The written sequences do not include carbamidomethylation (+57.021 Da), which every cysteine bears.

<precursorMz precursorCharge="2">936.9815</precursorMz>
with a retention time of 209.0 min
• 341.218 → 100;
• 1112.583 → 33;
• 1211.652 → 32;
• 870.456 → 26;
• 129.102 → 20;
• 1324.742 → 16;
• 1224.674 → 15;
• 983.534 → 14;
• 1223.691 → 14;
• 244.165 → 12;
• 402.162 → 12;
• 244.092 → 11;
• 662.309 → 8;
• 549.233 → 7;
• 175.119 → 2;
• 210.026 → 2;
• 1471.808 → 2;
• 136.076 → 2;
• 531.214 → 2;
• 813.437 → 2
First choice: SAQDFLVELGTEELPPK, probability 99%
Formula: C84H133N19O29 | Neutral mass: 1871.948 Da
Fragment matches:
- 341.218: y3
- 1112.583: y10
- 1211.652: y11
- 870.456: y8
- 129.102: y1-18
- 1324.742: y12
- 983.534: y9
- 244.165: y2
- 402.162: b4
- 244.092: int(QD)
- 662.309: b6
- 549.233: b5
- 1471.808: y13
- 531.214: b5-18
- 813.437: y7

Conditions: Source organism: Pseudomonas putida KT2440. Sample conditions: strain: PaW85 (KT2440 isogenic); material: whole cells; genotype: truA deletion; medium: M9 glucose + casamino acids; time: mid-log phase. The digesting enzyme was trypsin. Instrument for these spectra: LTQ Orbitrap XL.